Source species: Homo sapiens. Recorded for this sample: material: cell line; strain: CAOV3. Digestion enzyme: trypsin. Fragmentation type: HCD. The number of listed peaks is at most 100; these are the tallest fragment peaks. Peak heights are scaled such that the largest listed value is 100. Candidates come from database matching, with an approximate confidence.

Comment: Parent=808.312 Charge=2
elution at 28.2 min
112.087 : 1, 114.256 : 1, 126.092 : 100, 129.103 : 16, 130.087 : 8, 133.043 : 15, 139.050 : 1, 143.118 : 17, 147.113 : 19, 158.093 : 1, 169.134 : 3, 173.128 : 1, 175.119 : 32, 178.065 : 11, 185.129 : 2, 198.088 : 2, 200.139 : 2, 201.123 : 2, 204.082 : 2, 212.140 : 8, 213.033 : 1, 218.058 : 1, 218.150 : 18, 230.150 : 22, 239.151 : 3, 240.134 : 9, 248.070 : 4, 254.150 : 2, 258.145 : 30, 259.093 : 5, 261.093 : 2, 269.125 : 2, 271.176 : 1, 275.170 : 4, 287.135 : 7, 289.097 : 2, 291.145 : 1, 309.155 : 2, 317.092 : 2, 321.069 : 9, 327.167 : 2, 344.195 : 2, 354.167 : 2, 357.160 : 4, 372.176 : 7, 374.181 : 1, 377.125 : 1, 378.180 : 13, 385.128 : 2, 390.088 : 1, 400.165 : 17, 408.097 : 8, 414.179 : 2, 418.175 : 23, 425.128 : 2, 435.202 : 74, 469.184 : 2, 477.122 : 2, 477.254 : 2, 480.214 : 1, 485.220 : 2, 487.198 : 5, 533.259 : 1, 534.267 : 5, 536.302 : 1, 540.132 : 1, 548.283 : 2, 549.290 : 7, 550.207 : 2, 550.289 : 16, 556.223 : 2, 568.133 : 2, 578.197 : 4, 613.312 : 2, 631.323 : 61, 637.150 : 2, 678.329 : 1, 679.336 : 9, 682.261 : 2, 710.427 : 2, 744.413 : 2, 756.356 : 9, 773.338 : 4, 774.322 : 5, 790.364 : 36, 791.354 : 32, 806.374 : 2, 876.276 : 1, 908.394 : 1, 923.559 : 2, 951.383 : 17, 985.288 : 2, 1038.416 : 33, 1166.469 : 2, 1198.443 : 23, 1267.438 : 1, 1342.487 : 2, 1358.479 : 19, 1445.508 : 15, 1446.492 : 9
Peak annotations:
* 147.113 = y1
* 218.150 = y2
* 378.180 = y3
* 435.202 = y4
* 534.267 = y5
* 631.323 = y6
* 791.354 = y7
* 951.383 = y8
* 1038.416 = y9
* 1198.443 = y10
* 1358.479 = y11
* 1445.508 = y12
* 258.145 = b2
* 418.175 = b3
* 129.103 = y1-H2O
* 130.087 = y1-NH3
* 200.139 = y2-H2O
* 201.123 = y2-NH3
* 774.322 = y7-NH3
* 240.134 = b2-H2O
* 400.165 = b3-H2O
* 143.118 = a1
* 230.150 = a2
* 218.058 = int GC[+57.0215]
* 248.070 = int SC[+57.0215]
* 254.150 = int PVG
* 289.097 = int GC[+57.0215]A
* 321.069 = int C[+57.0215]C[+57.0215]
* 357.160 = int C[+57.0215]PV
* 414.179 = int C[+57.0215]PVG
* 485.220 = int PVGC[+57.0215]A
* 568.133 = int C[+57.0215]C[+57.0215]SC[+57.0215]
* 133.043 = immonium C(cam)
Likeliest peptide: [+42.0106]-KSC[+57.0215]C[+57.0215]SC[+57.0215]C[+57.0215]PVGC[+57.0215]AK
Confidence: 99%
Other contenders: none
Elemental formula: C60H102N20O22S5
Monoisotopic mass: 1614.6081 Da
Bond coverage: 12 of 12